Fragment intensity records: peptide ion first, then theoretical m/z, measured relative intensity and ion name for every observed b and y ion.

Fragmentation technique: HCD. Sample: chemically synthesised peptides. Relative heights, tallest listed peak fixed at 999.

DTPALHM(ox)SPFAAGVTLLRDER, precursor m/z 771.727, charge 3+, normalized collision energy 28
```text
- (304.1616, 999) "y2"
- (766.4150, 670) "y14++"
- (908.4622, 432) "y16++"
- (839.9327, 317) "y15++"
- (1005.5093, 248) "b19++"
- (385.1718, 237) "b4"
- (722.8990, 217) "y13++"
- (175.1190, 134) "y1"
- (965.0042, 130) "y17++"
- (635.3148, 113) "b6"
- (498.2558, 91) "b5"
- (1049.0491, 85) "y19++"
- (1000.5228, 62) "y18++"
- (314.1347, 46) "b3"
- (782.3502, 42) "b7"
- (217.0819, 40) "b2"
- (947.9958, 36) "b18++"
- (1070.0306, 28) "b20++"
- (813.4033, 22) "b16++"
- (869.3822, 21) "b8"
- (600.8384, 18) "y11++"
- (688.3737, 14) "y5"
- (529.8013, 11) "y9++"
- (419.1885, 11) "y3"
- (674.3726, 8) "y12++"
```

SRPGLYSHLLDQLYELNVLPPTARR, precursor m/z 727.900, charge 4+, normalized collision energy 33
```text
- (949.5283, 999) "y16++"
- (449.7301, 931) "b8++"
- (892.9863, 863) "y15++"
- (697.4104, 843) "y6"
- (761.3940, 660) "b7"
- (835.4728, 511) "y14++"
- (506.2722, 510) "b9++"
- (620.3276, 482) "b11++"
- (349.2088, 476) "y6++"
- (714.9016, 452) "y12++"
- (1006.0704, 447) "y17++"
- (684.3569, 439) "b12++"
- (898.4530, 411) "b8"
- (886.9520, 398) "b15++"
- (740.8990, 350) "b13++"
- (771.4435, 287) "y13++"
- (175.1190, 227) "y1"
- (568.8486, 209) "y10++"
- (1000.5154, 204) "b17++"
- (674.3621, 187) "b6"
- (822.4307, 166) "b14++"
- (943.4940, 161) "b16++"
- (562.8142, 126) "b10++"
- (244.1404, 125) "b2"
- (810.4944, 120) "y7"
- (600.3576, 118) "y5"
- (633.3699, 112) "y11++"
- (512.3065, 87) "y9++"
- (1011.5370, 87) "b9"
- (629.3317, 86) "b16+++"
- (405.7509, 86) "y7++"
- (1239.6481, 73) "b11"
- (716.7357, 68) "y18+++"
- (511.2987, 67) "b5"
- (700.3688, 64) "b18+++"
- (889.1535, 55) "y23+++"
- (300.6824, 53) "y5++"
- (1023.6058, 43) "y9"
- (1124.6211, 41) "b10"
- (1050.0497, 39) "b18++"
- (1118.1158, 39) "y19++"
- (381.2007, 39) "b7++"
- (1074.5999, 37) "y18++"
- (455.2851, 32) "y8++"
- (1106.5917, 26) "b19++"
```

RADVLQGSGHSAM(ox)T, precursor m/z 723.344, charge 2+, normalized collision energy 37
```text
- (884.4584, 999) "b9"
- (554.7783, 870) "b11++"
- (511.2623, 742) "b10++"
- (343.1725, 445) "b3"
- (683.3835, 346) "b6"
- (590.2969, 291) "b12++"
- (1021.5174, 248) "b10"
- (827.4370, 233) "b8"
- (442.2408, 184) "b4"
- (267.1009, 183) "y2"
- (740.4050, 135) "b7"
- (663.8146, 113) "b13++"
- (338.1380, 35) "y3"
- (1108.5494, 35) "b11"
- (1179.5865, 33) "b12"
- (370.7061, 32) "b7++"
- (228.1455, 30) "b2"
- (562.2290, 29) "y5"
```

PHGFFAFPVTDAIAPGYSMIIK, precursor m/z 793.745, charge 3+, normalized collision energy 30
```text
- (908.4910, 999) "y8"
- (804.3828, 718) "b7"
- (608.7929, 414) "b11++"
- (979.5281, 396) "y9"
- (454.7491, 380) "y8++"
- (644.3115, 289) "b12++"
- (1287.6157, 262) "b12"
- (657.3143, 246) "b6"
- (451.2214, 172) "b8++"
- (1000.5040, 149) "b9"
- (1092.6122, 125) "y10"
- (811.4382, 120) "y7"
- (490.2677, 92) "y9++"
- (500.7556, 78) "b9++"
- (586.2772, 72) "b5"
- (1471.7368, 70) "b14"
- (235.1190, 55) "b2"
- (551.2795, 51) "b10++"
- (402.6950, 51) "b7++"
- (1216.5786, 45) "b11"
- (147.1128, 41) "y1"
- (1379.7239, 41) "y13"
- (1163.6493, 39) "y11"
- (439.2088, 38) "b4"
- (1400.6997, 37) "b13"
- (260.1969, 36) "y2"
- (591.3535, 33) "y5"
- (754.4167, 32) "y6"
- (1278.6763, 30) "y12"
- (700.8535, 29) "b13++"
- (292.1404, 27) "b3"
- (373.2809, 25) "y3"
- (504.3214, 23) "y4"
- (1101.5516, 21) "b10"
- (901.4355, 17) "b8"
```

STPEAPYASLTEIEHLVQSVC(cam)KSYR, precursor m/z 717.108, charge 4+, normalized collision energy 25
```text
- (893.1145, 999) "y23+++"
- (794.0704, 628) "y20+++"
- (189.0870, 452) "b2"
- (817.7494, 378) "y21+++"
- (713.3399, 345) "y5"
- (1190.6019, 95) "y20++"
- (924.9673, 68) "y15++"
- (688.8588, 64) "y11++"
- (1025.0253, 49) "y17++"
- (486.2195, 49) "b5"
- (874.4434, 45) "y14++"
- (860.7636, 42) "y22+++"
- (753.3801, 38) "y12++"
- (1060.5438, 37) "y18++"
- (761.7194, 32) "y19+++"
- (809.9221, 31) "y13++"
- (981.5093, 31) "y16++"
- (616.9806, 29) "y15+++"
- (683.6860, 27) "y17+++"
- (1226.1205, 26) "y21++"
- (654.6753, 20) "y16+++"
- (707.3650, 20) "y18+++"
- (415.1823, 19) "b4"
- (812.4083, 17) "y6"
- (620.3293, 16) "y10++"
- (563.7873, 16) "y9++"
- (1142.0756, 12) "y19++"
- (553.3093, 12) "y4"
- (899.4404, 12) "y7"
- (459.5750, 11) "y11+++"
- (540.2839, 9) "y13+++"
- (583.2980, 9) "y14+++"
- (357.1736, 8) "y5++"
- (406.7078, 8) "y6++"
- (175.1190, 8) "y1"
- (425.2143, 6) "y3"
```

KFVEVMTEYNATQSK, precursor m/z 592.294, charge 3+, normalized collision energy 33
```text
- (648.3311, 999) "y6"
- (811.3945, 838) "y7"
- (603.3501, 808) "b5"
- (534.2882, 708) "y5"
- (463.2511, 545) "y4"
- (964.4808, 537) "b8"
- (734.3906, 478) "b6"
- (234.1448, 308) "y2"
- (940.4371, 257) "y8"
- (1041.4847, 223) "y9"
- (835.4382, 219) "b7"
- (504.2816, 217) "b4"
- (362.2034, 199) "y3"
- (147.1128, 157) "y1"
- (1127.5442, 116) "b9"
- (375.2391, 115) "b3"
- (406.2009, 55) "y7++"
- (276.1707, 36) "b2"
- (418.2227, 36) "b7++"
- (1172.5253, 32) "y10"
```